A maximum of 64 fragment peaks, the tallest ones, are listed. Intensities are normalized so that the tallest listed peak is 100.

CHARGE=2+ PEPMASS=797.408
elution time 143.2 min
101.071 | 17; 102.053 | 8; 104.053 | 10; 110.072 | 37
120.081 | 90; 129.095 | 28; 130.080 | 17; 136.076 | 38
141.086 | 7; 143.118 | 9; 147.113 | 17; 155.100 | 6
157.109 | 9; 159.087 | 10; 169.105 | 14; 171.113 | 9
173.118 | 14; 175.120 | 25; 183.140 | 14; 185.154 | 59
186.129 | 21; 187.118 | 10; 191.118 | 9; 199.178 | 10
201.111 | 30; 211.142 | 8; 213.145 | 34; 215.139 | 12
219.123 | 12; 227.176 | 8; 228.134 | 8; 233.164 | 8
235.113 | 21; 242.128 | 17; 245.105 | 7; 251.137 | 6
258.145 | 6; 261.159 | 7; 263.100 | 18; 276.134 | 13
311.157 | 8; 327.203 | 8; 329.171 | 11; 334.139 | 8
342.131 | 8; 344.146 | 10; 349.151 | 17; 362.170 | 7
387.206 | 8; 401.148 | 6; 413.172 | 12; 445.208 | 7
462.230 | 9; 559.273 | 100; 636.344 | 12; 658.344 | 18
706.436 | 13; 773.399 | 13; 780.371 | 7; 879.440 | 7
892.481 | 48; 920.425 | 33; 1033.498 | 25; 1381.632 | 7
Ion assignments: 120.081 -> Imm-F, 147.113 -> y1, 327.203 -> b3, 342.131 -> PDE internal, 349.151 -> NSF internal, 559.273 -> y5, 658.344 -> y6, 920.425 -> y8, 1033.498 -> y9, 1381.632 -> y12
Call: IVNSFLC(+45.99)LVPDEAK
Est. probability: 95%
Intensity explained: 29%
Precursor neutral mass: 1592.801 Da
Order taken from the database: I1-V2, S4-F5, C7-L8, P10-A13

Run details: The sample analysed here came from Gallus gallus. Sample conditions: strain: specific-pathogen-free White Leghorn; material: spleen; time: 4 days post-infection. Proteolytic enzyme: trypsin. Acquisition instrument: Q Exactive.